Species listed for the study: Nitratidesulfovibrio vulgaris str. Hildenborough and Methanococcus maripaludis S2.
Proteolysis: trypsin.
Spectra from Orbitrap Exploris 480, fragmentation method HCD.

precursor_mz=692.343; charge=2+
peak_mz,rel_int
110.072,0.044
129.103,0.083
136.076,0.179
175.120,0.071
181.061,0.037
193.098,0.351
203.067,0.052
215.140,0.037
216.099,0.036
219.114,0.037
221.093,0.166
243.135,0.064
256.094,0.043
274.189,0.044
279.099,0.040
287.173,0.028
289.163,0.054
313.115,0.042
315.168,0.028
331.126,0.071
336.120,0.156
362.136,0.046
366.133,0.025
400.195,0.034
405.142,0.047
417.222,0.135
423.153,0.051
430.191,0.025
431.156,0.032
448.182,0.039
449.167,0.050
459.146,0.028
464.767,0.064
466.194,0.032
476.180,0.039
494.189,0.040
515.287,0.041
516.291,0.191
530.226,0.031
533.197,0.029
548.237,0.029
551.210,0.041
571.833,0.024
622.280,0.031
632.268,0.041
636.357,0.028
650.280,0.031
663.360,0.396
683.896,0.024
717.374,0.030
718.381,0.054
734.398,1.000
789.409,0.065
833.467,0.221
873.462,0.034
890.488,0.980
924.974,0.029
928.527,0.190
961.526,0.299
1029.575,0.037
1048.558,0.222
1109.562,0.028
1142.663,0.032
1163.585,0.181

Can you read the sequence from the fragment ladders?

The precursor m/z of 692.343 at charge 2+ translates to a neutral mass of 1382.671 Da.

Reading the y ions from the C-terminus, with water plus a proton (19.018) as the start:
y1 175.120: +156.102 = R
y2 289.163: +114.043 = N
y3 417.222: +128.059 = Q
y4 516.291: +99.069 = V
y5 663.360: +147.069 = F
y6 734.398: +71.038 = A
y7 833.467: +99.069 = V
y8 890.488: +57.021 = G
y9 961.526: +71.038 = A
y10 1048.558: +87.032 = S
y11 1163.585: +115.027 = D
Intact peptide (MH+) less the final y ion: 220.09 = a gap (could be G + Y, in either order)

b ions, from the N-terminus, starting at a proton (1.007):
b2 221.093: +220.086 = a gap (could be G + Y, in either order)
b3 336.120: +115.027 = D
b4 423.153: +87.033 = S
b5 494.189: +71.036 = A
b6 551.210: +57.021 = G
b7 650.280: +99.070 = V

Together the steps give <gap 220.086>DSAGVAFVQNR, with each open stretch written as its mass.

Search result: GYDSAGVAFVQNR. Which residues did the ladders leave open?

The gap of 220.086 is GY, calculated 220.085.
The peptide's calculated mass is 1382.658 Da.

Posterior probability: 0.99
Matched peaks:
175.120: y1
289.163: y2
417.222: y3
516.291: y4
663.360: y5
734.398: y6
833.467: y7
890.488: y8
961.526: y9
1048.558: y10
1163.585: y11
221.093: b2
336.120: b3
423.153: b4
494.189: b5
551.210: b6
650.280: b7
400.195: y3-17
717.374: y6-17
873.462: y8-17
405.142: b4-18
476.180: b5-18
533.197: b6-18
632.268: b7-18
193.098: a2
466.194: a5
203.067: internal DS
216.099: internal SAG
219.114: internal AF
279.099: internal YD
315.168: internal SAGV
331.126: internal DSAG
366.133: internal YDS
136.076: imm Y